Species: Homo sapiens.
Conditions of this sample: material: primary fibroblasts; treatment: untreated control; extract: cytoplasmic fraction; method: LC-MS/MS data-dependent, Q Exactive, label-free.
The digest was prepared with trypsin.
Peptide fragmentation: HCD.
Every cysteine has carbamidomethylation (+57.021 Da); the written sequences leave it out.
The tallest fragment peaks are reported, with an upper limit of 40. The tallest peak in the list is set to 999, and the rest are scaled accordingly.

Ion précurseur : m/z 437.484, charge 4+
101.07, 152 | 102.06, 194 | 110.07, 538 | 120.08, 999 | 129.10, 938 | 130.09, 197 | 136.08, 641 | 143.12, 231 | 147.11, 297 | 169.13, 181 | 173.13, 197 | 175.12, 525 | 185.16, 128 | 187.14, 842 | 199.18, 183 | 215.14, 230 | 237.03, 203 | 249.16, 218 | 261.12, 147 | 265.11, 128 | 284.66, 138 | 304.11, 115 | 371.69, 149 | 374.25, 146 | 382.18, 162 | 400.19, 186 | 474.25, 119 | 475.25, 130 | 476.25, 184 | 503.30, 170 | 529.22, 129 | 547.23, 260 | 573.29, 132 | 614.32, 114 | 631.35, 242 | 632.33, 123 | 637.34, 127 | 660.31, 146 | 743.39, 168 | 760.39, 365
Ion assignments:
y1 +R 175.12
y3 +AK 374.25
y4 +E 503.30
y5 +Q 631.35
y6 +E 760.39
b3 +ERN 400.19
b4 +M[Oxidation] 547.23
b5 +L 660.31
y5-17 614.32
y6-18^2 371.69
b3-18 382.18
b4-18 529.22
b4-18^2 265.11
a1 102.06
imm(Q) 101.07
Candidates, best first:
  ERNM[Oxidation]LLTLEQEAKR - 0.99
Modifications: oxidation on M4 | Molecular formula: C72H127N23O25S | Calculated mass: 1745.9094 Da | Matched intensity: 29% | Protein: Large ribosomal subunit protein uL29m (MRPL47, Q9HD33) | Protein positions: 108-121 | Taxon: Homo sapiens | Observed mass: 1745.907 Da | Order not fixed by the main ion series: E1-N3, L6-L8, A12-K13